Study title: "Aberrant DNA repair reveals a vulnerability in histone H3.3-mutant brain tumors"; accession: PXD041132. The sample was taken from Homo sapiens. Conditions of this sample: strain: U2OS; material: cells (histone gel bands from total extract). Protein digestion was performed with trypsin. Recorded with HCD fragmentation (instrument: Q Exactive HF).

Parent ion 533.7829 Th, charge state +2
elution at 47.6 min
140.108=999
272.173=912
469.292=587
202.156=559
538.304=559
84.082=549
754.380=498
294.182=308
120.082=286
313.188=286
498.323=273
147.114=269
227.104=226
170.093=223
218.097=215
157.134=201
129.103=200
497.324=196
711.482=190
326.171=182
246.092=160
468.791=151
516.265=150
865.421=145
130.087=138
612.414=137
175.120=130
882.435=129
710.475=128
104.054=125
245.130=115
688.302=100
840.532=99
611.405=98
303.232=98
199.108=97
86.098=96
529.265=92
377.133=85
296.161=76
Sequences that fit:
1) K[Propionyl]QSEPFFK: highly likely
Calculated mass: 1065.5495 Da
Explained intensity: 36%
Backbone bonds with an ion: 5 of 7
Source protein: Glucose-6-phosphate 1-dehydrogenase (G6PD, P11413)
Species: Homo sapiens
Measured neutral mass: 1065.551 Da
Peak identities:
140.108=999 ?
272.173=912 ?
469.292=587 ?
202.156=559 ?
538.304=559 y4
84.082=549 immonium K-NH3
754.380=498 y6
294.182=308 y2
120.082=286 immonium F
313.188=286 b2
498.323=273 ?
147.114=269 y1
227.104=226 ?
170.093=223 ?
218.097=215 ?
157.134=201 a1
129.103=200 y1-H2O
497.324=196 ?
711.482=190 ?
326.171=182 ?
246.092=160 ?
468.791=151 ?
516.265=150 ?
865.421=145 ?
130.087=138 y1-NH3
612.414=137 ?
175.120=130 ?
882.435=129 y7
710.475=128 ?
104.054=125 ?
245.130=115 ?
688.302=100 ?
840.532=99 ?
611.405=98 ?
303.232=98 ?
199.108=97 ?
86.098=96 ?
529.265=92 b4
377.133=85 ?
296.161=76 b2-NH3